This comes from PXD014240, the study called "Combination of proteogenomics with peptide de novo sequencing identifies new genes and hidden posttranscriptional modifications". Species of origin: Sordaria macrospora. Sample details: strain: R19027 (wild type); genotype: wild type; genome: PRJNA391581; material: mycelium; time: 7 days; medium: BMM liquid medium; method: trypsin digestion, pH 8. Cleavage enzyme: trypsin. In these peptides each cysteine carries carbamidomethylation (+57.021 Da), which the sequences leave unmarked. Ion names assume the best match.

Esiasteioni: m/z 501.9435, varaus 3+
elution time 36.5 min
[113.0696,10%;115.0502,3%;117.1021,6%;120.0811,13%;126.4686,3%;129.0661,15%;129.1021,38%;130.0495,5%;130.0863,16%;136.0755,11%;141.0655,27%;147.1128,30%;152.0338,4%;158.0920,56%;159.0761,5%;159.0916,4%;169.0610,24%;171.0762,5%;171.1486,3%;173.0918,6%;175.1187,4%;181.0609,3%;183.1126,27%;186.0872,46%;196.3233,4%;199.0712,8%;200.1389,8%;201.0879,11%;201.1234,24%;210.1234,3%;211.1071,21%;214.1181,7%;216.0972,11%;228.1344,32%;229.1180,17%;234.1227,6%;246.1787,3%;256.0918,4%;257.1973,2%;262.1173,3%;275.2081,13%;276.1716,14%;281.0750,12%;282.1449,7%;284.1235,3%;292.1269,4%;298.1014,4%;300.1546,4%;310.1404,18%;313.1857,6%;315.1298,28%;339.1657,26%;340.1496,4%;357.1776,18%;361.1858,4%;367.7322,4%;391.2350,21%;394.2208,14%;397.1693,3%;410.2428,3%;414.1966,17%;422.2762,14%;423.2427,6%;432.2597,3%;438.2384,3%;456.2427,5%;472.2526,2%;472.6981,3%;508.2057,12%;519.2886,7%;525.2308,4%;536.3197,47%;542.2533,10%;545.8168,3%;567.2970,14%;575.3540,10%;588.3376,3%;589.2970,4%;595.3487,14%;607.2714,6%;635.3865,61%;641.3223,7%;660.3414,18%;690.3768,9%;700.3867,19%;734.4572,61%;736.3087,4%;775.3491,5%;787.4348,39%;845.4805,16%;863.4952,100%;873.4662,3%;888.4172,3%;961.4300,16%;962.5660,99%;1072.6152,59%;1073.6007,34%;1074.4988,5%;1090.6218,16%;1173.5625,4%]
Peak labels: {"147.11": "y1 +K", "275.21": "y2 +K", "422.28": "y3 +F", "536.32": "y4 +N", "635.39": "y5 +V", "734.46": "y6 +V", "367.73": "y6 2+", "863.50": "y7 +E", "962.57": "y8 +V", "1090.62": "y9 +Q", "545.82": "y9 2+", "595.35": "y10 2+ +V", "186.09": "b2 +NA", "315.13": "b3 +E", "414.20": "b4 +V", "542.25": "b5 +Q", "641.32": "b6 +V", "129.10": "y1-H2O", "130.09": "y1-NH3", "257.20": "y2-H2O", "519.29": "y4-NH3", "845.48": "y7-H2O", "423.24": "y7-H2O 2+", "1072.62": "y9-H2O", "1073.60": "y9-NH3", "169.06": "b2-NH3", "298.10": "b3-NH3", "397.17": "b4-NH3", "525.23": "b5-NH3", "158.09": "a2", "173.09": "internal AE-CO", "200.14": "internal VQ-CO", "201.09": "internal AE", "201.12": "internal EV-CO", "211.11": "internal EV-H2O", "214.12": "internal VN", "228.13": "internal VQ", "229.12": "internal EV", "234.12": "internal NF-CO", "262.12": "internal NF", "276.17": "internal FK", "282.14": "internal AEV-H2O", "300.15": "internal AEV", "313.19": "internal VVN", "339.17": "internal EVQ-H2O", "357.18": "internal EVQ", "361.19": "internal VNF", "456.24": "internal EVQV", "120.08": "Imm-F"}
Peptide call: NAEVQVEVVNFKK, 0.99
Modified residues: none
Calculated mass: 1502.8093 Da
Error: -0.4 ppm
Intensity explained: 71%
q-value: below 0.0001
Taxon: Sordaria macrospora
Observed mass: 1502.809 Da
Order taken from the database: N1-A2